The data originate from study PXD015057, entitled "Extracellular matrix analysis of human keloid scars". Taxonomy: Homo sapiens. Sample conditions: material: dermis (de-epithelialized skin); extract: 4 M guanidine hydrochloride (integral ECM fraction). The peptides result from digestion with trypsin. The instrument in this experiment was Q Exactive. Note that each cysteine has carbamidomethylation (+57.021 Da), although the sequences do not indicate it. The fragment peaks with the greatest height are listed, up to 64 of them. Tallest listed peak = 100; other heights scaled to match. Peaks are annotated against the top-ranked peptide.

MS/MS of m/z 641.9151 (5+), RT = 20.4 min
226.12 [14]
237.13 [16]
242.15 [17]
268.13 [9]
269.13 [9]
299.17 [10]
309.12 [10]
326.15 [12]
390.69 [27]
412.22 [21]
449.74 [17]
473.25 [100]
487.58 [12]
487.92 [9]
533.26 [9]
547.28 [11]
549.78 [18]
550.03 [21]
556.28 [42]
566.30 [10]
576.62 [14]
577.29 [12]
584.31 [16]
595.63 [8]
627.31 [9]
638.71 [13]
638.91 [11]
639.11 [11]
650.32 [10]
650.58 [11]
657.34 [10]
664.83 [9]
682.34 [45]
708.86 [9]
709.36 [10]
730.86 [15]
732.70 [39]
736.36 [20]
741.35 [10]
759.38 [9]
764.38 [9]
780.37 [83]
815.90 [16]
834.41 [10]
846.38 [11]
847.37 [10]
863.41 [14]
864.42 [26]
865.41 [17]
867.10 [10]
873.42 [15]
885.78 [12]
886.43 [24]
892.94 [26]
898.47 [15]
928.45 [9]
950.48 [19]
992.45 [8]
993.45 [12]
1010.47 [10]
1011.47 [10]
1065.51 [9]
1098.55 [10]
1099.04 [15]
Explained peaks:
473.25  y4+
237.13  y4++
780.37  y7+ +P[Oxidation]GH
390.69  y7++
950.48  y9+ +GL
1065.51  y10+ +D
533.26  y10++
682.34  y13++ +P[Oxidation]GK
730.86  y14++ +P
487.58  y14+++
759.38  y15++ +G
815.90  y16++ +P[Oxidation]
864.42  y17++ +P
576.62  y17+++
892.94  y18++ +G
595.63  y18+++
1098.55  y22++
732.70  y22+++
834.41  y25+++ +TGF
885.78  y27+++ +GP
928.45  y28+++ +Q
269.13  b3+ +GPN
326.15  b4+ +G
863.41  b10+
1010.47  b11+ +F
873.42  b19++
309.12  b4-NH3+
846.38  b10-NH3+
992.45  b11-H2O+
993.45  b11-NH3+
226.12  internal-PQ
242.15  internal-P[Oxidation]K
268.13  internal-GPP[Oxidation]
299.17  internal-GP[Oxidation]K
412.22  internal-P[Oxidation]GP[Oxidation]K
566.30  internal-P[Oxidation]GP[Oxidation]KGP
584.31  internal-P[Oxidation]GKDGL
1011.47  b11+ 13C
1099.04  y22++ 13C
Assignment: GPNGPQGPTGFP[Oxidation]GP[Oxidation]KGPP[Oxidation]GPP[Oxidation]GKDGLP[Oxidation]GHP[Oxidation]GQR - 0.70
Neutral mass: 3204.539 Da